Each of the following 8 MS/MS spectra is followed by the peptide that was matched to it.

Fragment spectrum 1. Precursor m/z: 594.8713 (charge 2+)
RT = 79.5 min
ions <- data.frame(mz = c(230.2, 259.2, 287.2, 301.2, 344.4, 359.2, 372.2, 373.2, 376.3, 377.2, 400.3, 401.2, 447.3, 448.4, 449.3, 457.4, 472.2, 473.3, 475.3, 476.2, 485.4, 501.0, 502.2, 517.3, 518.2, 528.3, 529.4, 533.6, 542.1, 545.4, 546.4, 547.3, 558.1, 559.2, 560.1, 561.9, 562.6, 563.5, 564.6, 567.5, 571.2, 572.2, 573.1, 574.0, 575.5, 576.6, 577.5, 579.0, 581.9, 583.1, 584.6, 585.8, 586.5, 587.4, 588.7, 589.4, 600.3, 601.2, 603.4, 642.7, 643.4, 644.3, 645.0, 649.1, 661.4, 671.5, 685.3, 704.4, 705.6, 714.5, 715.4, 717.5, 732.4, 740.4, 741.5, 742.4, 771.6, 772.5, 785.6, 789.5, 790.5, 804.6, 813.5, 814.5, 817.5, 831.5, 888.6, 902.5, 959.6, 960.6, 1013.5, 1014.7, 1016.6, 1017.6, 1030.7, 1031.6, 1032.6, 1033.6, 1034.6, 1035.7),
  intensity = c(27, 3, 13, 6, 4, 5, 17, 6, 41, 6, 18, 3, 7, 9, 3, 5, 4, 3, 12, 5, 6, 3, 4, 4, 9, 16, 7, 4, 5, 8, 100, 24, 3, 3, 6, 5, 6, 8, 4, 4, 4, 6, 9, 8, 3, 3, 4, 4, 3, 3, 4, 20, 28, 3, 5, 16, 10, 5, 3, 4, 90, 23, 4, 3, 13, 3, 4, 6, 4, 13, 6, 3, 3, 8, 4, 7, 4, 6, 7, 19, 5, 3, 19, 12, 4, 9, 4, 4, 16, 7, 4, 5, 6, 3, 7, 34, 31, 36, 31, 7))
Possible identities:
  [TMT6plex]-AALDAAAK[TMT6plex] (confident, 99%)
Error: +0.1 ppm | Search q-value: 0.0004
Annotation: 376.3: y1 | 585.8: parent-18(2+) | 813.5: b7 | 400.3: y6-18(2+) | 372.2: b2 | 589.4: y4 | 714.5: a6 | 814.5: b7+i | 600.3: b4 | 518.2: y3 | 447.3: y2 | 742.4: b6 | 704.4: y5 | 485.4: b3 | 377.2: y1+i | 373.2: b2+i | 301.2: b1 | 457.4: a3 | 359.2: y1-17 | 888.6: y7 | 817.5: y6 | 671.5: b5

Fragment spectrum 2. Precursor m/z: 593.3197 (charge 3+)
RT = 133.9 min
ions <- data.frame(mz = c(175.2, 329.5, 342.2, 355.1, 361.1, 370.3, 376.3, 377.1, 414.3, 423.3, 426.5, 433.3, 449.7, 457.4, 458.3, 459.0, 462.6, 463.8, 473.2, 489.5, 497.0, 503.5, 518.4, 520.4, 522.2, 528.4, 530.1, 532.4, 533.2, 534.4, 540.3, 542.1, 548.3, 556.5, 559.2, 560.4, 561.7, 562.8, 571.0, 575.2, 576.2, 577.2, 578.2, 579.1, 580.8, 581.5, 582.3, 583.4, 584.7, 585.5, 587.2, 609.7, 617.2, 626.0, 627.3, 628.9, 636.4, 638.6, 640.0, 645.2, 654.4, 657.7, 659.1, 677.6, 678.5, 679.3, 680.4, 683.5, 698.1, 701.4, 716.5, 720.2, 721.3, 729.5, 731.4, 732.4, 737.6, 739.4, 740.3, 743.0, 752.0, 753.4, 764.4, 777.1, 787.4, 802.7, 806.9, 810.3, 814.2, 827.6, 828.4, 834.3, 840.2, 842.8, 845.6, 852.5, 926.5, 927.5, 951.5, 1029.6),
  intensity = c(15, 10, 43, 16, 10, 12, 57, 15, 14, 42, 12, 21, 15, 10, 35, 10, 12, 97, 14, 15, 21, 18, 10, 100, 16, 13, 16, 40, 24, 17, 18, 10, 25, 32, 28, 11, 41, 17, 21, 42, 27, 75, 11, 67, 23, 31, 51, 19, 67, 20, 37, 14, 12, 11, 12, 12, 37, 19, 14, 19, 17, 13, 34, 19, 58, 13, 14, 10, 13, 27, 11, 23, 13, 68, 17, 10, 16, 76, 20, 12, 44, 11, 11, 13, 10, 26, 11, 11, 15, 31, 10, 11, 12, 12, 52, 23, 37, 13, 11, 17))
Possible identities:
  [TMT6plex]-NLPSGEVLC[Carbamidomethyl]GVFTR (confident, 99%)
Error: -1.3 ppm | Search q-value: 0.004
Annotation: 520.4: b8(2+) | 463.8: b7(2+) | 739.4: y6 | 579.1: y5 | 678.5: b11(2+) | 752.0: b12(2+) | 423.3: y3 | 926.5: b7 | 827.6: b6 | 802.7: b13(2+) | 852.5: y7 | 740.3: y6+i | 522.2: y4 | 175.2: y1 | 680.4: b5-18 | 927.5: b7+i | 628.9: b10(2+) | 951.5: y8 | 828.4: b6+i | 457.4: b2

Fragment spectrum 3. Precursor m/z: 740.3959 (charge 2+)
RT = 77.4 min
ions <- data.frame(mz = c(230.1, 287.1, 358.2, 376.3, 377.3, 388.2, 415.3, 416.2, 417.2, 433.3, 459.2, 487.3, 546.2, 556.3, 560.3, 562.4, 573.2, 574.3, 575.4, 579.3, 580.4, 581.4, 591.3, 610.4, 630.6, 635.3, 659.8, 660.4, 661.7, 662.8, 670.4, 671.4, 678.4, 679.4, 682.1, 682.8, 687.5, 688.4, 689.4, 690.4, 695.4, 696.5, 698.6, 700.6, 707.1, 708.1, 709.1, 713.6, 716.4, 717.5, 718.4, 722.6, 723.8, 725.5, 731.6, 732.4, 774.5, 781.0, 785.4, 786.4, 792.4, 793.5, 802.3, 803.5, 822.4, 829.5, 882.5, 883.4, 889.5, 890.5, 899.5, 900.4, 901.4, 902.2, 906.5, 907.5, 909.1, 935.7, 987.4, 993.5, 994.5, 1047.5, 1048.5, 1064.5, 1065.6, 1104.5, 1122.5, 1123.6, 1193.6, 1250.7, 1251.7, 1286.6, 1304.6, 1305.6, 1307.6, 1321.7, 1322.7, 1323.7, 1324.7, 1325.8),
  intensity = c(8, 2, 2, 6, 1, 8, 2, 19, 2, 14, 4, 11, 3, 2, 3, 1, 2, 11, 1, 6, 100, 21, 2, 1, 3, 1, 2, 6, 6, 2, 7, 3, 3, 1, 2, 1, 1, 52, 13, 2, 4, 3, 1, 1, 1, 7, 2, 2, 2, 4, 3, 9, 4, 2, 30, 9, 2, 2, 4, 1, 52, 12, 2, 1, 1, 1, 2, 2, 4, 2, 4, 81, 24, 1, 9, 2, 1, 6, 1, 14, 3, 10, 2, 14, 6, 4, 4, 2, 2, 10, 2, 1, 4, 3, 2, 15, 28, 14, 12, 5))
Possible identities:
  [TMT6plex]-GEASNPDFGK[TMT6plex] (confident, 99%)
Error: +0.1 ppm | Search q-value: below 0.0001
Annotation: 580.4: y3 | 900.4: b7 | 688.4: b5 | 792.4: y5 | 731.6: parent-18(2+) | 901.4: b7+i | 581.4: y3+i | 416.2: b2 | 433.3: y2 | 993.5: y7 | 1064.5: y8 | 689.4: b5+i | 793.5: y5+i | 487.3: b3 | 574.3: b4 | 1047.5: b8 | 906.5: y6 | 388.2: a2 | 670.4: b5-18 | 376.3: y1 | 1065.6: y8+i | 660.4: a5 | 1104.5: b9 | 695.4: y4 | 889.5: y6-17 | 785.4: b6 | 459.2: a3 | 546.2: a4 | 994.5: y7+i | 678.4: y4-17 | 774.5: y5-18 | 907.5: y6+i | 417.2: b2+i | 287.1: b1 | 1193.6: y9 | 1048.5: b8+i | 890.5: y6-17+i | 679.4: y4-17+i | 575.4: b4+i | 786.4: b6+i | 377.3: y1+i

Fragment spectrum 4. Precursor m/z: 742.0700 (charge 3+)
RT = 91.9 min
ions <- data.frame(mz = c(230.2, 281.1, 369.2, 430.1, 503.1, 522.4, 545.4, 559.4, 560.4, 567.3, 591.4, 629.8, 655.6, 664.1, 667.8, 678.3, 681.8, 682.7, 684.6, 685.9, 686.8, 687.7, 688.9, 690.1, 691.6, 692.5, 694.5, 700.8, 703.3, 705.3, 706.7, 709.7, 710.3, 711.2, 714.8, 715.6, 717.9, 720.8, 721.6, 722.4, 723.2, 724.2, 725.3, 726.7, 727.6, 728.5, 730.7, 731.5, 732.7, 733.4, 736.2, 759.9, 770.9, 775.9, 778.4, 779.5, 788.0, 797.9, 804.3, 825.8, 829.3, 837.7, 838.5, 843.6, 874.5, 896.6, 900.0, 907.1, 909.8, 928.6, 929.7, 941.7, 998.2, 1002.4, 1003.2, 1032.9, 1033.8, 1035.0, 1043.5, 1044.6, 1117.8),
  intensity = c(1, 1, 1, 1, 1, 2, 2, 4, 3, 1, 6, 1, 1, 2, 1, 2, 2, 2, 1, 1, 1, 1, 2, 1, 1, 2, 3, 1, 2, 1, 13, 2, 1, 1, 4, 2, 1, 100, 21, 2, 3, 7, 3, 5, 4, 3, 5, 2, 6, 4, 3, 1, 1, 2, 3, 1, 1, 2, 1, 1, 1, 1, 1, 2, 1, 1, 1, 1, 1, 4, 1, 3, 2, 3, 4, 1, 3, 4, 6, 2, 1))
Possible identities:
  [TMT6plex]-ISC[Carbamidomethyl]M[Oxidation]SK[TMT6plex]PPAPNPTPPR (probable, 90%)
Error: -1.3 ppm | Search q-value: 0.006
Annotation: 591.4: b6(2+) | 1043.5: y10 | 778.4: y7 | 941.7: y15(2+) | 1044.6: y10+i | 779.5: y7+i

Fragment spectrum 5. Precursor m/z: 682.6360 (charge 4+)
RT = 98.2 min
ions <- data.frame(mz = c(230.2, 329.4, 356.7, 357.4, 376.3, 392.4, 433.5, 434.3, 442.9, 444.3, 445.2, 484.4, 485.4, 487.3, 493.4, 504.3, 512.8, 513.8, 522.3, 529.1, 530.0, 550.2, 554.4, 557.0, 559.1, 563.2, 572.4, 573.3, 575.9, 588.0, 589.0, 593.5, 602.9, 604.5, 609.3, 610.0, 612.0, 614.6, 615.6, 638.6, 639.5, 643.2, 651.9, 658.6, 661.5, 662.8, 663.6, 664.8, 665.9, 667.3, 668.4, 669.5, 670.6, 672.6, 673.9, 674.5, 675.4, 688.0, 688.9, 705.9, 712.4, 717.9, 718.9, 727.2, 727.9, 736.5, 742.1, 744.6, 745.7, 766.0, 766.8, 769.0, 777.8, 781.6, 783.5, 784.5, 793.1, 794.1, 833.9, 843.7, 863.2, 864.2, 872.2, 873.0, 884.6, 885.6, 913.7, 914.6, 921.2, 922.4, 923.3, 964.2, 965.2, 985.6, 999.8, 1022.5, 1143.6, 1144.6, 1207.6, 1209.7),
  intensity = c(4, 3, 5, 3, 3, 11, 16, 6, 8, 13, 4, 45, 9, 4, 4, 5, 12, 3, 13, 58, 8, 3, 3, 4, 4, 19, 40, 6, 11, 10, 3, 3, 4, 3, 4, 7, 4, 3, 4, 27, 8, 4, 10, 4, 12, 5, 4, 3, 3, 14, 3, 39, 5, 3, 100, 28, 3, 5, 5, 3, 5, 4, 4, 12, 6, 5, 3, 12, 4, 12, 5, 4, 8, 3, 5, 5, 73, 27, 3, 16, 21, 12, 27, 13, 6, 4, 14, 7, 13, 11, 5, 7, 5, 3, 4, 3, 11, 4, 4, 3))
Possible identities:
  [TMT6plex]-VTGPQATTGTPLVTMRPASQAGK[TMT6plex] (confident, 99%)
Error: -0.2 ppm | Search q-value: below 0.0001
Annotation: 793.1: y13(2+) | 529.1: y13(3+) | 572.4: b10(2+) | 872.2: y15(2+) | 638.6: y10(2+) | 863.2: y15-18(2+) | 843.7: y14(2+) | 433.5: y2 | 913.7: y16-18(2+) | 921.2: b16(2+) | 444.3: y7(2+) | 727.2: b13(2+) | 744.6: y12(2+) | 1143.6: b10 | 588.0: y9(2+) | 442.9: b7(2+) | 884.6: b7 | 434.3: y2+i | 712.4: b5 | 688.0: y11(2+) | 783.5: b6 | 504.3: y3 | 1144.6: b10+i | 885.6: b7+i | 376.3: y1 | 329.4: b1 | 985.6: b8

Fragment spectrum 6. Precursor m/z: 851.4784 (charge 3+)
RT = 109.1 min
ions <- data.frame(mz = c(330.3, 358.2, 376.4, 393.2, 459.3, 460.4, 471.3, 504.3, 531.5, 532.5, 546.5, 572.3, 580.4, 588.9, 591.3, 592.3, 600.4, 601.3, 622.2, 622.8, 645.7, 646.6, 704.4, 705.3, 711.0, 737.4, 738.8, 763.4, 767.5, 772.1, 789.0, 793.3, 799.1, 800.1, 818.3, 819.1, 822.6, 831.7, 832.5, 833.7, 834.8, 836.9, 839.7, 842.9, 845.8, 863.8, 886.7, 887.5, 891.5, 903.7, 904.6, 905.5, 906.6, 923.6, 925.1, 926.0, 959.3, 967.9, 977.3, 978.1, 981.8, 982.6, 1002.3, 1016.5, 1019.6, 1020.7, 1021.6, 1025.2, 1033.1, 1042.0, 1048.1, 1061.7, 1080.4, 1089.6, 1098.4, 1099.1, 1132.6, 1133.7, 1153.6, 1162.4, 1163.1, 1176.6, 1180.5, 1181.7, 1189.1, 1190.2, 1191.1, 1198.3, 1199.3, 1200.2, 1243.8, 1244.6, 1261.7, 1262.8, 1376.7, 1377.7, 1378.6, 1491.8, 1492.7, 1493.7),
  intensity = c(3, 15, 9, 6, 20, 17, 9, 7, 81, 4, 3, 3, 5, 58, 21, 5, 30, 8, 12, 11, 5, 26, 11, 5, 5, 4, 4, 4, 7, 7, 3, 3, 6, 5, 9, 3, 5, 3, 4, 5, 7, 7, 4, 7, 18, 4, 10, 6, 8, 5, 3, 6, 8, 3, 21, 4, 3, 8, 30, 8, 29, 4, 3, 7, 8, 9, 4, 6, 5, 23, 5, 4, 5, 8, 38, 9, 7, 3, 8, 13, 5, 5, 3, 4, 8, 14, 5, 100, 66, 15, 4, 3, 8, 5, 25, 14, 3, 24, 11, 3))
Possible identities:
  [TMT6plex]-QLEYQQLEDDK[TMT6plex]LSQK[TMT6plex] (confident, 99%)
Error: +1.2 ppm | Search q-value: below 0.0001
Annotation: 531.5: y5(2+) | 588.9: y6(2+) | 1098.4: y14(2+) | 977.3: y12(2+) | 600.4: b3 | 981.8: b12(2+) | 646.6: y7(2+) | 1376.7: b9 | 1491.8: b10 | 1042.0: y13(2+) | 591.3: y3 | 925.1: b11(2+) | 845.8: parent-18(3+) | 358.2: b1 | 1377.7: b9+i | 622.8: b8-18(2+) or b8-17(2+) | 1492.7: b10+i | 704.4: y4 | 886.7: y11-18(2+) | 471.3: b2 | 376.4: y1 | 601.3: b3+i | 1019.6: b6 | 891.5: b5 | 1261.7: b8 | 767.5: y9(2+) | 1132.6: b7 | 504.3: y2 | 1025.2: b13(2+) | 711.0: y8(2+) | 1176.6: y6 | 1262.8: b8+i | 705.3: y4+i | 592.3: y3+i | 1061.7: y5 | 763.4: b4 | 572.3: a3 | 330.3: a1 | 1133.7: b7+i

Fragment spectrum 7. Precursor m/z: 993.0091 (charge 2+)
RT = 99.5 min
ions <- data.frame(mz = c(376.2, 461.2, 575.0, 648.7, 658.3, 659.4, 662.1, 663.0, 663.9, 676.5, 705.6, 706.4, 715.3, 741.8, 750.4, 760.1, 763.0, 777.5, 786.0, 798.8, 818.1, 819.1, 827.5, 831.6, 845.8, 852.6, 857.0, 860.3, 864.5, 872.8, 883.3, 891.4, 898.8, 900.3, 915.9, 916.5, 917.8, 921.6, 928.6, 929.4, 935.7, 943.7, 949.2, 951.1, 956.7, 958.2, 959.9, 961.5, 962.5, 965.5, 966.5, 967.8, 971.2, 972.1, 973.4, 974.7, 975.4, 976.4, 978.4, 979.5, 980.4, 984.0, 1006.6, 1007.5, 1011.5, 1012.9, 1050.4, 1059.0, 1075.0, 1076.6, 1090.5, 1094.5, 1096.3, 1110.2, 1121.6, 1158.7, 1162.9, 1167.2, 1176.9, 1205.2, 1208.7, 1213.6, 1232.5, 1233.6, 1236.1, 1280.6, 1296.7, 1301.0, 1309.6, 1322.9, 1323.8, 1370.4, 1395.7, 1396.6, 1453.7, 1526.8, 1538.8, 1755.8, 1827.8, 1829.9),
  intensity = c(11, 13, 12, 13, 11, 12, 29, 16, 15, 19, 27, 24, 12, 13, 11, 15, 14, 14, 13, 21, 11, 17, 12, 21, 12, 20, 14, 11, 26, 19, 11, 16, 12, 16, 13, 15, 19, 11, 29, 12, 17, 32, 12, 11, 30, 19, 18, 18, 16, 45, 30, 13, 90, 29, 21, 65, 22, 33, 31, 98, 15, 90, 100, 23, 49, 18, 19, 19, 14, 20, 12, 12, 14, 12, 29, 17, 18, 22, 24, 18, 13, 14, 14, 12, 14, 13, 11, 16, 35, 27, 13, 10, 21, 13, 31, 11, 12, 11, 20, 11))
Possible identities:
  [TMT6plex]-SSGAGSTSDAYTVIQVGR (confident, 99%)
Error: -1.4 ppm | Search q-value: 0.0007
Annotation: 1006.6: y9 | 979.5: b9 | 984.0: parent-18(2+) | 1309.6: y12 | 1453.7: y14 | 1121.6: y10 | 864.5: b8 | 1007.5: y9+i | 1395.7: b13-18 | 1050.4: b10 | 676.5: b6 | 961.5: b9-18 | 935.7: y8 | 980.4: b9+i | 777.5: b7 | 763.0: y15(2+) | 1213.6: b11 | 1208.7: y11 | 461.2: b3 | 1526.8: b14 | 658.3: b6-18 | 376.2: a2

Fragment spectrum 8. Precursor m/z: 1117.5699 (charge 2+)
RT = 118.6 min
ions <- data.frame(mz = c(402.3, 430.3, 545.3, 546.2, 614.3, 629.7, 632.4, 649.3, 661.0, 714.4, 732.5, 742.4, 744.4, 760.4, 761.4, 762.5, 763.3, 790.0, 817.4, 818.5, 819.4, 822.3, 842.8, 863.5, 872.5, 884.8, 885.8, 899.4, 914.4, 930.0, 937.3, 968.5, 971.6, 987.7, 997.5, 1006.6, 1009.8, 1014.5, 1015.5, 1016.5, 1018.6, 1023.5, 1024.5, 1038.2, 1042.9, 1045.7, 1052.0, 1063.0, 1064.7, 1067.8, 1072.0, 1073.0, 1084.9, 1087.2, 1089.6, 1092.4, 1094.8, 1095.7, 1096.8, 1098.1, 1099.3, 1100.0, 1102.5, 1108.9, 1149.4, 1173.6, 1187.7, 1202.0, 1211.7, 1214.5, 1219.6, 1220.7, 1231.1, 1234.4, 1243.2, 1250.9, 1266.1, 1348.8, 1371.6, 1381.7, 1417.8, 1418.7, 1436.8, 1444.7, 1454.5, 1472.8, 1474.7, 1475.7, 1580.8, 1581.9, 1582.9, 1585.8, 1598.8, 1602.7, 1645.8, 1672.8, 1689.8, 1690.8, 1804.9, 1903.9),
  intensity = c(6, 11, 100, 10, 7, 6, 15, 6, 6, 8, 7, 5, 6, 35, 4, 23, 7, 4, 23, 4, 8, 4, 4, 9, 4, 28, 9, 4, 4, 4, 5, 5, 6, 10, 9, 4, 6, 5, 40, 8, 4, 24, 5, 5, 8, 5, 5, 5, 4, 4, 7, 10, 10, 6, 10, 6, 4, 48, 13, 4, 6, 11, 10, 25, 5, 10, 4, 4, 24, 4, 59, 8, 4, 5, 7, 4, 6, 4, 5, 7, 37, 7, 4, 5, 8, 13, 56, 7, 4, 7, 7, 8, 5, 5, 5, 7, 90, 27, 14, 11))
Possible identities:
  [TMT6plex]-TVDSQGPTPVC[Carbamidomethyl]TPTFLER (confident, 99%)
Error: +0.0 ppm | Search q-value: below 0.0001
Annotation: 545.3: b3 | 1689.8: y15 | 1219.6: y10 | 1474.7: y13 | 1095.7: b9-17 | 1015.5: b8 | 1417.8: y12 | 760.4: b5 | 1690.8: y15+i | 1108.9: parent-18(2+) | 1023.5: y8 | 1211.7: b10 | 762.5: y6 | 817.4: b6 | 632.4: b4 | 1804.9: y16 | 1096.8: b9-17+i | 1472.8: b12 | 430.3: b2 | 1903.9: y17 | 546.2: b3+i | 863.5: y7 | 997.5: b8-18 | 1016.5: b8+i | 1585.8: y14-17 | 1220.7: y10+i | 1475.7: y13+i | 614.3: b4-18 | 1672.8: y15-17 | 732.5: a5 | 763.3: y6+i | 1418.7: y12+i | 744.4: y6-18 | 661.0: y11(2+) | 402.3: a2 | 1024.5: y8+i | 1602.7: y14 | 742.4: b5-18 | 1371.6: b11 | 761.4: b5+i | 818.5: b6+i | 1006.6: y8-17 | 914.4: b7

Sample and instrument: Sample from Homo sapiens. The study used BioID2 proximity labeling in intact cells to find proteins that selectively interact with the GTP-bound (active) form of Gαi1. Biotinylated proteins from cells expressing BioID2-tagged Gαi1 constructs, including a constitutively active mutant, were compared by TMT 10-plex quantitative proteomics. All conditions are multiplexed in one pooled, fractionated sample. Digestion enzyme: trypsin. Acquired on Orbitrap Fusion with CID. Expect fragment mass errors of up to 0.5 m/z.